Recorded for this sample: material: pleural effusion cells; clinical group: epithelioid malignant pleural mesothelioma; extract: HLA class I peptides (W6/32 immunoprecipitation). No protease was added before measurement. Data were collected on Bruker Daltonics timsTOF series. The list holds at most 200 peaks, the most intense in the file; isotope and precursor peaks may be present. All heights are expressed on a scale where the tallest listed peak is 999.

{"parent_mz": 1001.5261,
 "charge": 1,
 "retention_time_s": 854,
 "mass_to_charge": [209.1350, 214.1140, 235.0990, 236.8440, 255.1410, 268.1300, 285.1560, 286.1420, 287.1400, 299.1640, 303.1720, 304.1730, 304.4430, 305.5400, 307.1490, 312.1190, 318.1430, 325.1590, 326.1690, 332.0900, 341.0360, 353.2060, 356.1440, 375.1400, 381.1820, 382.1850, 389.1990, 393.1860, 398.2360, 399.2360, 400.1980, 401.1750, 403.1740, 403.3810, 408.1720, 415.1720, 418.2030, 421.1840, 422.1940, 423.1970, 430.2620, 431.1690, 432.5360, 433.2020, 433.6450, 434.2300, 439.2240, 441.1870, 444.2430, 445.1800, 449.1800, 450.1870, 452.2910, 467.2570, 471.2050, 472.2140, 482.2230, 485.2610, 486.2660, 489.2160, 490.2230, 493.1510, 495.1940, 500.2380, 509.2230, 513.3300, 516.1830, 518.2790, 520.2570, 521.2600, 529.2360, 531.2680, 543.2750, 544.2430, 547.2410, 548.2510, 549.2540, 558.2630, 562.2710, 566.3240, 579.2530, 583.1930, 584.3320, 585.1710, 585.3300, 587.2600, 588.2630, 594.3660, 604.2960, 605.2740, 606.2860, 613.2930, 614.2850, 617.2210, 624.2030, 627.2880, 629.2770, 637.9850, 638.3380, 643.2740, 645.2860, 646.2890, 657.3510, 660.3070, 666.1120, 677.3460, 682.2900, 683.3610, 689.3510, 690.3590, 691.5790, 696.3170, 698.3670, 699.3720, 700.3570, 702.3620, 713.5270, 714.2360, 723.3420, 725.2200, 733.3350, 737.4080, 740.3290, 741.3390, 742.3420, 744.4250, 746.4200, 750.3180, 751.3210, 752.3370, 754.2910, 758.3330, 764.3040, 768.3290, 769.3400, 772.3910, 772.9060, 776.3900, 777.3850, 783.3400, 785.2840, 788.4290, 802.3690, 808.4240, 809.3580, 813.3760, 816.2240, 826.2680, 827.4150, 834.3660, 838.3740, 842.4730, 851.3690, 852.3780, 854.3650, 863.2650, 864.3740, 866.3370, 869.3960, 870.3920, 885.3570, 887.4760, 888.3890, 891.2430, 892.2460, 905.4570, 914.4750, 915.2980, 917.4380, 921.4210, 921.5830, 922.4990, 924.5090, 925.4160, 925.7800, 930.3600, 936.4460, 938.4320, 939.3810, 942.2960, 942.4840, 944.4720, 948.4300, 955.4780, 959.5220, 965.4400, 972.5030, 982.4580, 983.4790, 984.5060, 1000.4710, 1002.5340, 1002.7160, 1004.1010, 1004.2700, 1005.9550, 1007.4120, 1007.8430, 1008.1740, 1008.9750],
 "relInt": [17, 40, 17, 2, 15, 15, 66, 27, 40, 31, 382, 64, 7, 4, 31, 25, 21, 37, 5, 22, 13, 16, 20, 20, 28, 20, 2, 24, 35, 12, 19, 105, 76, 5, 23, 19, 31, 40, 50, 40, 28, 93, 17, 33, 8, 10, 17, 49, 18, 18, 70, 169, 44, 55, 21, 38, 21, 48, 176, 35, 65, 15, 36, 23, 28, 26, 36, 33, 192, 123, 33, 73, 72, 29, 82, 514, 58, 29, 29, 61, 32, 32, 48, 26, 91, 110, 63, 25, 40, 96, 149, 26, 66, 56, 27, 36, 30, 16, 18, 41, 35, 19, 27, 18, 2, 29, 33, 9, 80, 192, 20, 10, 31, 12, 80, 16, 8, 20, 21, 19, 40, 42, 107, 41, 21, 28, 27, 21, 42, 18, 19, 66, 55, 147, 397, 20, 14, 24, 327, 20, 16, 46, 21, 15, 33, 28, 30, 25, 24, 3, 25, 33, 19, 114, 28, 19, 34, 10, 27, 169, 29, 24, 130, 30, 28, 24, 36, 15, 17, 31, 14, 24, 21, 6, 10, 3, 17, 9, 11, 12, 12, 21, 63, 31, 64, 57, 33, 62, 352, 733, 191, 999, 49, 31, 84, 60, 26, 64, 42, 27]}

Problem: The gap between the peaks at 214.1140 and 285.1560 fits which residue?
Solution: The peaks are 71.0420 apart, matching alanine (A) with residue mass 71.0371.

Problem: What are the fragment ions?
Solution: y2 +QR = 303.1720 | y3 +D = 418.2030 | y5 +SV = 604.2960 | y7 +AI = 788.4290 | y8 +V = 887.4760 | b2 +NV = 214.1140 | b3 +A = 285.1560 | b4 +I = 398.2360 | b5 +S = 485.2610 | b6 +V = 584.3320 | b8 +DQ = 827.4150 | y4-17 = 500.2380 | y5-17 = 587.2600 | y6-17 = 700.3570 | b5-18 = 467.2570 | b6-18 = 566.3240 | p-18 = 983.4790 | p-17 = 984.5060 | y2 13C = 304.1730 | b4 13C = 399.2360 | y5-17 13C = 588.2630

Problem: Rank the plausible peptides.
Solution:
1) NVAISVDQR 99%
Likely also present: SHSHVGYTL/1 at m/z 1000.48, with b4 = 449.1800 | b5 = 548.2510 | b6 = 605.2740 | y6 = 689.3510 | b7 = 768.3290 | y7 = 776.3900